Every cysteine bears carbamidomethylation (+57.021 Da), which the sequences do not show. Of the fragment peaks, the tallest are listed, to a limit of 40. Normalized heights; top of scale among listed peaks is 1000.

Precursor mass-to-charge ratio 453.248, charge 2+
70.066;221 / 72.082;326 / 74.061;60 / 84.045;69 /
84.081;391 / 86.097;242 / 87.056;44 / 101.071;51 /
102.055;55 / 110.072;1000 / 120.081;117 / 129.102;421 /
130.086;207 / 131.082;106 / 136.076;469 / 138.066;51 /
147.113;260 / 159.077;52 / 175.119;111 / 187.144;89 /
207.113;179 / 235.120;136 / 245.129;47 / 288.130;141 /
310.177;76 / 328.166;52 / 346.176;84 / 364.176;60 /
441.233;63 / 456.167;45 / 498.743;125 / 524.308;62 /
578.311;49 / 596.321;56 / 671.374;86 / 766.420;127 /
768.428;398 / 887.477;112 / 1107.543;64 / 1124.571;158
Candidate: HPFTLYK [very strong, 99%]
PTMs: none | Calculated monoisotopic mass: 904.4807 Da | Intensity explained: 70% | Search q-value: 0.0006
Explained peaks: 70.066 (imm. P), 74.061 (imm. T), 84.081 (imm. K-NH3), 86.097 (imm. L/I), 110.072 (imm. H), 120.081 (imm. F), 129.102 (y1-H2O), 130.086 (y1-NH3), 136.076 (imm. Y), 147.113 (y1), 235.120 (b2), 245.129 (PF internal), 310.177 (y2), 328.166 (PFT-H2O internal), 346.176 (PFT internal), 364.176 (b3-H2O), 524.308 (y4), 578.311 (b5-H2O), 596.321 (b5), 671.374 (y5), 768.428 (y6)

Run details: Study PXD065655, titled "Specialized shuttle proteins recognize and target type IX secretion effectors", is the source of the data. The sample was sourced from Flavobacterium johnsoniae. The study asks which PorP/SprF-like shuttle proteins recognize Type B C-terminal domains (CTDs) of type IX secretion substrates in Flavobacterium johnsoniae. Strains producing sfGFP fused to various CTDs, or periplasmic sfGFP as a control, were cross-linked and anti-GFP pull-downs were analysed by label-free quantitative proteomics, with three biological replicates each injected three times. Recorded for this sample: strain: CJ1827 (streptomycin-resistant derivative of ATCC 17061); material: cell lysate; medium: Casitone Yeast Extract (CYE); extract: anti-GFP co-immunoprecipitation after DSSO cross-linking. enzyme=trypsin. MS/MS acquired on Q Exactive Plus. The peak lists were processed by MaxQuant, which moves fragments of known charge to their 1+ m/z.